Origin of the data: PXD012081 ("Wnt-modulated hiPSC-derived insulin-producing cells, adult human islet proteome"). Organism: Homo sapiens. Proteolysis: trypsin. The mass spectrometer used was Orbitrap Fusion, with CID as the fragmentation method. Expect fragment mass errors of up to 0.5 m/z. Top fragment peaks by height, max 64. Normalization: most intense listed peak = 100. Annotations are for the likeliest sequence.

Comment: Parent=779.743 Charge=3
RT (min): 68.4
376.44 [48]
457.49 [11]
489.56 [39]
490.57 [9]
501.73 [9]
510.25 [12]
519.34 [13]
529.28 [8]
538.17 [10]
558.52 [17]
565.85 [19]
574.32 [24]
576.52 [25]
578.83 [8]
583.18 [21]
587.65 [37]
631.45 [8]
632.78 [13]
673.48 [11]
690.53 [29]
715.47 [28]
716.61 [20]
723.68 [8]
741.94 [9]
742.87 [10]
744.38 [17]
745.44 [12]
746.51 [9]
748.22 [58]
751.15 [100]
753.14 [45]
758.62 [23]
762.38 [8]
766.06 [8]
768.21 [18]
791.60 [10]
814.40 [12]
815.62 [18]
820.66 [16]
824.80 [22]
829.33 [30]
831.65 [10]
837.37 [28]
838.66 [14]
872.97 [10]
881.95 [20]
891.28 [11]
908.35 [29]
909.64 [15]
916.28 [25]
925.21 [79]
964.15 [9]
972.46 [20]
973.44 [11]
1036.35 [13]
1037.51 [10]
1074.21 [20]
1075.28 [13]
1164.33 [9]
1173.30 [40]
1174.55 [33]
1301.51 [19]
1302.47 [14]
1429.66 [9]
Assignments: {"376.44": "y1", "489.56": "y2", "576.52": "y3", "690.53": "y4", "837.37": "y5", "583.18": "y8++", "632.78": "y9++", "457.49": "b2", "558.52": "b3", "831.65": "b6", "538.17": "b8++", "587.65": "b9++", "1429.66": "b11", "715.47": "b11++", "751.15": "b12++", "824.80": "b13++", "925.21": "b15++", "673.48": "y4-NH3", "814.40": "b6-NH3", "741.94": "b12-H2O++", "815.62": "b13-H2O++", "490.57": "y2 M+1"}
Call: [+229.1629]-NITGTDDQVQQAM[+15.9949]NSLK[+229.1629]
Certainty: very strong
Mods: a TMT 6/10/11-plex tag on the N-terminus, oxidation on M13 and a TMT 6/10/11-plex tag on K17
Calculated mass: 2336.2048 Da
Backbone bonds with an ion: 11 of 16
Source protein: Pseudouridylate synthase 7 homolog (PUS7, Q96PZ0)
Observed mass: 2336.207 Da
Residues whose order the peaks leave open: N1-I2, G4-D6, D7-Q8